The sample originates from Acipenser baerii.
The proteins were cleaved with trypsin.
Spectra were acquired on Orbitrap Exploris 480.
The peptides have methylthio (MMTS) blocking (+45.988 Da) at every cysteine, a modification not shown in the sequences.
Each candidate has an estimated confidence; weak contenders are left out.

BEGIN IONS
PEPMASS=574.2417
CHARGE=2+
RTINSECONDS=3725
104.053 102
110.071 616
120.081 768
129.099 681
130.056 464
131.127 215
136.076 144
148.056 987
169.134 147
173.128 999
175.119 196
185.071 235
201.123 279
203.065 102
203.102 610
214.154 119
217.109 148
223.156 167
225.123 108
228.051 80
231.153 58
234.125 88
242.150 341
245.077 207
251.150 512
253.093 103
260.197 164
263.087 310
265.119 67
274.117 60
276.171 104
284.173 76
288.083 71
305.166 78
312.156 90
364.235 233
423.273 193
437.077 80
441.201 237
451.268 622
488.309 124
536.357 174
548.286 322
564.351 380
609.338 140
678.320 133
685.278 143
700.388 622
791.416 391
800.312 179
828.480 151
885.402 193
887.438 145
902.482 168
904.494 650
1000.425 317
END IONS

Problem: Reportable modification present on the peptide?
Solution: No modification to report.

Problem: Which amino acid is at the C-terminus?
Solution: Glutamate, symbol E.

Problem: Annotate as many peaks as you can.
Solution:
263.09 y2 +DE
201.12 b2 +SL
451.27 b4 +LH
564.35 b5 +L
885.40 b8 +CGD
1000.43 b9 +D
245.08 y2-H2O
173.13 a2
423.27 a4
536.36 a5
288.08 int(GDD)
364.24 int(LLH)
437.08 int(CGDD)
110.07 imm H

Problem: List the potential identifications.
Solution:
1. SLLHLCGDDE	95%